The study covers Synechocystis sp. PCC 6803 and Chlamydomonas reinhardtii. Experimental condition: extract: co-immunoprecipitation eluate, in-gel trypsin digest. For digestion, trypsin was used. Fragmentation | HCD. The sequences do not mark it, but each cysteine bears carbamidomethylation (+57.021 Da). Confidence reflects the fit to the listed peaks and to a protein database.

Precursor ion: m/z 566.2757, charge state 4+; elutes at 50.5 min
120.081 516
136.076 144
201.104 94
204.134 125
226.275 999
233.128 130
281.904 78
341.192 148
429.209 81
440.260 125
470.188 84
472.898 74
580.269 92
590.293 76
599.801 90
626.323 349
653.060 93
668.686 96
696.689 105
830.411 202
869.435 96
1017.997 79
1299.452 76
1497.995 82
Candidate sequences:
#1 M(ox)PYAGRPPMAATATGFGEVHGK [0.45]
#2 MPYAGRPPM(ox)AATATGFGEVHGK [0.45]
Source protein: 2-oxoglutarate dehydrogenase, mitochondrial (CHLRE_12g537200v5, A0A2K3D581)
Species: Chlamydomonas reinhardtii
Measured neutral mass: 2261.074 Da
Assigned peaks (top candidate): {"immonium F": 120.081, "immonium Y": 136.076, "y(2)": 204.134, "y(3)": 341.192, "y(4)": 440.260, "b(11)^2": 580.269, "y(6)": 626.323, "y(8)": 830.411}